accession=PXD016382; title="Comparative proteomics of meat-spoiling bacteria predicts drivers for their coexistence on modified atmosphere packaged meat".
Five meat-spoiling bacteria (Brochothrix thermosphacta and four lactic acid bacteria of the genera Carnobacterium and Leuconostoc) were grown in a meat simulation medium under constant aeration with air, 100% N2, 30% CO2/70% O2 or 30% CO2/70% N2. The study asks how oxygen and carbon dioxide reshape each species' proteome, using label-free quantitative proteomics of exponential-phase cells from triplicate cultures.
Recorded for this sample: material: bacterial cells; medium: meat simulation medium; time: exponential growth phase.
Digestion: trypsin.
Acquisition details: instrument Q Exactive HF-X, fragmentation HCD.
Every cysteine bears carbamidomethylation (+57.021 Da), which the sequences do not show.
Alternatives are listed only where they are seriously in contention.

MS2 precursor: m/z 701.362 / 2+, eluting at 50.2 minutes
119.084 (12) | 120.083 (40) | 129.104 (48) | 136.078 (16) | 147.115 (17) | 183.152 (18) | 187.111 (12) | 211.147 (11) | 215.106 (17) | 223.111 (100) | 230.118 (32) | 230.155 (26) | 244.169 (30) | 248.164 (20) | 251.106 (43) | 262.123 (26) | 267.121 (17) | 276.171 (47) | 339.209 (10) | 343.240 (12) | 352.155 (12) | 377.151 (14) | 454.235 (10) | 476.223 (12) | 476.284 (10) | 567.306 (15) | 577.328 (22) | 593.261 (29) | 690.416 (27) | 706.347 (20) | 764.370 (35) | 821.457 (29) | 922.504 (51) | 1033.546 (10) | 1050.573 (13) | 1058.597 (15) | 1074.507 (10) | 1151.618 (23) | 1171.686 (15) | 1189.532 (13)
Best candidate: SYTQTMLTDITK 0.99
Elemental formula: C60H100N14O22S
Intensity explained: 56%
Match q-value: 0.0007
Taxon: Brochothrix thermosphacta
Neutral mass: 1400.709 Da
Assignments:
129.104	y1-H2O
136.078	imm(Y)
147.115	y1
223.111	a2
230.118	internal TQ
230.155	y2-H2O
248.164	y2
251.106	b2
343.240	y3-H2O
352.155	b3
476.284	y4
567.306	y10-H2O 2+
577.328	y5
690.416	y6
821.457	y7
922.504	y8
1033.546	y9-NH3
1050.573	y9
1151.618	y10